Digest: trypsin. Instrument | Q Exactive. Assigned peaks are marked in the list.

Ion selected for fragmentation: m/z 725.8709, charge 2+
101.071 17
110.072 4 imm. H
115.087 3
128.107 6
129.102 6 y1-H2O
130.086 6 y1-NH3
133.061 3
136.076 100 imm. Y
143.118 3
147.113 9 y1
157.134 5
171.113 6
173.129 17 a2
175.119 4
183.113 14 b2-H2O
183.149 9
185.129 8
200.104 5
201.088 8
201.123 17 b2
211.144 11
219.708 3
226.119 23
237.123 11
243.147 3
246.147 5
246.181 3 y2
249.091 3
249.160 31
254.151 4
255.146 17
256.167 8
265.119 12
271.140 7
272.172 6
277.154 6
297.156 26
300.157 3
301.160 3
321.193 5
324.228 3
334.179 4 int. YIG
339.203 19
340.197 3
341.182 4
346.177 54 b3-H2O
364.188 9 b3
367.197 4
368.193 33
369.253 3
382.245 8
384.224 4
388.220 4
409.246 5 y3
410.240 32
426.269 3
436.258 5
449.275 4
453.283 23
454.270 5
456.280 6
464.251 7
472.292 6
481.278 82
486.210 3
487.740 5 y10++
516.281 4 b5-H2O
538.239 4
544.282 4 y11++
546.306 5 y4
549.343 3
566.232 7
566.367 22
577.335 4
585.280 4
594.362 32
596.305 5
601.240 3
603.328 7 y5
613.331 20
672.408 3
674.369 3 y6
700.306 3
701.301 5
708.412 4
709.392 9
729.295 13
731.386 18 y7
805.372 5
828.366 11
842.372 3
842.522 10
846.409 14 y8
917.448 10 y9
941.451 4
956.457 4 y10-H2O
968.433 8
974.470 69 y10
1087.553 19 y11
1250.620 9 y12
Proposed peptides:
* VTYIGADGAGHYVK	secure
Formula: C66H99N17O20 | Monoisotopic mass: 1449.7252 Da | Error: +1.4 ppm | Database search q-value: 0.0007 | Observed mass: 1449.727 Da